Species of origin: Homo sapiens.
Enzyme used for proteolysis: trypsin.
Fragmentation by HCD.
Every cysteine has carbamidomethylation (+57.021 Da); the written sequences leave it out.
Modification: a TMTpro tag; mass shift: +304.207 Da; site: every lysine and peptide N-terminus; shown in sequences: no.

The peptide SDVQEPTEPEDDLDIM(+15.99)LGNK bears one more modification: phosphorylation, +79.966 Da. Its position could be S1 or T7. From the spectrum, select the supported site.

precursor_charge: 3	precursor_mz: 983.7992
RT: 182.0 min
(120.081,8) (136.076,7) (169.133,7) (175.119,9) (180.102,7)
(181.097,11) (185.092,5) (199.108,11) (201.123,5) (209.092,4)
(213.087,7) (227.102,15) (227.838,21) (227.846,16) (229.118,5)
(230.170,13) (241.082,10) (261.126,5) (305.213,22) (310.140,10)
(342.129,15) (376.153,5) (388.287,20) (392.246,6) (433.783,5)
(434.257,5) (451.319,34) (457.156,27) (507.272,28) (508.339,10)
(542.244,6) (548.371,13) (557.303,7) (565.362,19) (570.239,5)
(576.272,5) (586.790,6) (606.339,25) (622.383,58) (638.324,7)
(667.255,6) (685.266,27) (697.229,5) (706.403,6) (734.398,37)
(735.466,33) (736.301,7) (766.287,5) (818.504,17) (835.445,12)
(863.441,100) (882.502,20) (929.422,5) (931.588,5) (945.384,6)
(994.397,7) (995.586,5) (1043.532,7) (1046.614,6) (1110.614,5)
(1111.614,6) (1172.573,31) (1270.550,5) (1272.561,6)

Localization to T7 is in line with b2 at 507.272, b4 at 734.398 and b5 at 863.441; localization to S1 is not. T7 is the site: SDVQEPT(+79.97)EPEDDLDIM(+15.99)LGNK.

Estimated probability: 99%
What each peak is:
451.319  y1
565.362  y2
622.383  y3
735.466  y4
882.502  y5
995.586  y6
1110.614  y7
392.246  b1
507.272  b2
606.339  b3
734.398  b4
863.441  b5
1270.550  b8
818.504  y5-CH4SO
931.588  y6-CH4SO
1046.614  y7-CH4SO
1043.532  b7-H3PO4
1172.573  b8-H3PO4
706.403  a4
835.445  a5
199.108  internal EP-CO
201.123  internal DL-CO
209.092  internal EP-H2O
227.102  internal EP
229.118  internal DL
261.126  internal IM(+15.99)
342.129  internal PED
376.153  internal DIM(+15.99)
457.156  internal PEDD
570.239  internal PEDDL
685.266  internal PEDDLD
305.213  whole tag
1111.614  y7 isotope